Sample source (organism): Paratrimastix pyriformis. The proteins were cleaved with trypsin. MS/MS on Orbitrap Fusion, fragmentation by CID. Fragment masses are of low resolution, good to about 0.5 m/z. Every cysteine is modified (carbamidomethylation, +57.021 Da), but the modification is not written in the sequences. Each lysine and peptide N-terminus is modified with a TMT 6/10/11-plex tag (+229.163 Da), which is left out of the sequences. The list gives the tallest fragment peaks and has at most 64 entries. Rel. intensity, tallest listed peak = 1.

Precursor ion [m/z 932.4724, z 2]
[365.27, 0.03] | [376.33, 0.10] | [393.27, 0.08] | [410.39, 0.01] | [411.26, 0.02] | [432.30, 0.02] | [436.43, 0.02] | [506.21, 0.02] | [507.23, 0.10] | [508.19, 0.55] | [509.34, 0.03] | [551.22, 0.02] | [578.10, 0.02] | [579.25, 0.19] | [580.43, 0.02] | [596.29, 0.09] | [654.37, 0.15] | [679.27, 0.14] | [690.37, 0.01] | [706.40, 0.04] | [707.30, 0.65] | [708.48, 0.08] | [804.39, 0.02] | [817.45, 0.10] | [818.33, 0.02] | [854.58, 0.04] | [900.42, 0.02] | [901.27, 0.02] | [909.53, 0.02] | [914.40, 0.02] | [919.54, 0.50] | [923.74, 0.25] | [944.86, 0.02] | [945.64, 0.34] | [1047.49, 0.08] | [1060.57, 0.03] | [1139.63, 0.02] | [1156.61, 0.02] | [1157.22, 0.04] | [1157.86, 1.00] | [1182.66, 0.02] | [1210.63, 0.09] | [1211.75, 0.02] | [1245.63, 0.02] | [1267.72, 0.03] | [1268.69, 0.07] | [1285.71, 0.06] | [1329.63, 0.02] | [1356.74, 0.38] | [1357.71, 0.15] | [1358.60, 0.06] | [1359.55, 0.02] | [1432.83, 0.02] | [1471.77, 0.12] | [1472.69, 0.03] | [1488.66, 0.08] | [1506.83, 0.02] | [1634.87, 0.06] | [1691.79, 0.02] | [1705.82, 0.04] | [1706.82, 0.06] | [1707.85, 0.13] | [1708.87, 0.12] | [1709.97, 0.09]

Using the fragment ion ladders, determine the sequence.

A neutral mass of 1862.930 Da follows from the precursor at m/z 932.4724 with charge 2+.

The y ions, taken from the C-terminus, build up from water plus a proton (19.018):
y1 376.33: +357.31 = K(+229.16)
y2 507.23: +130.90 = M
y3 654.37: +147.14 = F
y4 817.45: +163.08 = Y
y5 945.64: +128.19 = Q
y6 1060.57: +114.93 = D
y7 1157.86: +97.29 = P
y8 1285.71: +127.85 = Q
y9 1356.74: +71.03 = A
y10 1471.77: +115.03 = D
Interval from the last y ion to the full peptide (MH+): 392.17 = Y with the terminal +229.16

b series from the N-terminal end, starting value H+ (1.007):
b1 393.27: +392.26 = Y with the terminal +229.16
b2 508.19: +114.92 = D
b3 579.25: +71.06 = A
b4 707.30: +128.05 = Q
b6 919.54: +212.24 = perhaps D + P, or L/I + V (order unknown)
b7 1047.49: +127.95 = Q
b8 1210.63: +163.14 = Y
b9 1357.71: +147.08 = F
b10 1488.66: +130.95 = M
Spacing between the final b ion and MH+ minus water: 357.27 = K(+229.16)

The peptide that matches is YDAQPDQYFMK, with a calculated mass of 1862.928 Da.

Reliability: firm
Peak labels:
376.33  y1
507.23  y2
654.37  y3
817.45  y4
945.64  y5
1060.57  y6
1157.86  y7
1285.71  y8
1356.74  y9
1471.77  y10
393.27  b1
508.19  b2
579.25  b3
707.30  b4
919.54  b6
1047.49  b7
1210.63  b8
1357.71  b9
1488.66  b10
1139.63  y7-H2O
1267.72  y8-H2O
1268.69  y8-NH3
690.37  b4-NH3
365.27  a1
551.22  a3
1182.66  a8
679.27  y9^2 or a4
923.74  precursor-H2O^2
509.34  b2 isotope
580.43  b3 isotope
708.48  b4 isotope
818.33  y4 isotope
1211.75  b8 isotope
1358.60  b9 isotope
1472.69  y10 isotope